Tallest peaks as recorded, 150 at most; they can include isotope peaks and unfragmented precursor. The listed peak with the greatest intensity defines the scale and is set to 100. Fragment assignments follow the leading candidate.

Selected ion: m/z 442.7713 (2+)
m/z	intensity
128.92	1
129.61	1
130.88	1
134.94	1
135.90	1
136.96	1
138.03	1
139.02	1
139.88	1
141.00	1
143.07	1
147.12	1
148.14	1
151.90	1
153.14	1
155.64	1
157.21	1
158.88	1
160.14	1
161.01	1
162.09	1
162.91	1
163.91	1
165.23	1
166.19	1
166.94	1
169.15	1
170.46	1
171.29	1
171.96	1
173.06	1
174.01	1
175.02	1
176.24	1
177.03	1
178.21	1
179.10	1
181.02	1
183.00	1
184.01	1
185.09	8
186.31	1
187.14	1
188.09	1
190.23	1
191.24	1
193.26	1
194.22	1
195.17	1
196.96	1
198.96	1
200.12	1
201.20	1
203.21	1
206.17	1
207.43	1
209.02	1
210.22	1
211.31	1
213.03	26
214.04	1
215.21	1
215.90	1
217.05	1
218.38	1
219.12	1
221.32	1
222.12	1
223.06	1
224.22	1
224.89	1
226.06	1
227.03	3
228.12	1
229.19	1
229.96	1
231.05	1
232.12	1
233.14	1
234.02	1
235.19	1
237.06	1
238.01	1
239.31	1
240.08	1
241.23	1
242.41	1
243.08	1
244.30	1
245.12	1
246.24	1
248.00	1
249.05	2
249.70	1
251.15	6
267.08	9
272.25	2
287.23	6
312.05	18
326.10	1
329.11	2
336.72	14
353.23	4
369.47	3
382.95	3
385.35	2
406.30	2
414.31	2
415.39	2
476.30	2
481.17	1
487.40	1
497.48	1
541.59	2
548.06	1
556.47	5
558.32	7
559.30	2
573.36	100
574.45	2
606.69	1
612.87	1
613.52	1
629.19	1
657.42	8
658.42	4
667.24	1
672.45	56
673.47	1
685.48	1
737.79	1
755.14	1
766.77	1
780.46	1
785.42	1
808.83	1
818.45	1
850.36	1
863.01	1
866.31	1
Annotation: y5 at 573.36, y5²⁺ at 287.23, y6 at 672.45, y6²⁺ at 336.72, b2 at 213.03, b5 at 556.47, a2 at 185.09, y5 iso1 at 574.45, y6 iso1 at 673.47
Best match: VIVPFGPR, 99%
Modified residues: none; Elemental formula: C43H69N11O9; Monoisotopic mass: 883.5280 Da; Cleavages seen: 3 of 7; Protein match: Replication restart protein PriA (priA, P94461); Residues: 37-44; Neutral mass: 883.528 Da; Residues whose order the peaks leave open: V1-I2, P4-F5, G6-R8

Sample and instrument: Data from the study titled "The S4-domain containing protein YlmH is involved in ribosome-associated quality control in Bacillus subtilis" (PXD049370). Source species: Bacillus subtilis subsp. subtilis str. 168. Conditions of this sample: strain: 168; material: cells; medium: LB; extract: anti-FLAG affinity pull-down, in-gel tryptic digest. The protease here was trypsin. Acquisition instrument: Q Exactive Plus. Fragment masses are of low resolution, good to about 0.5 m/z.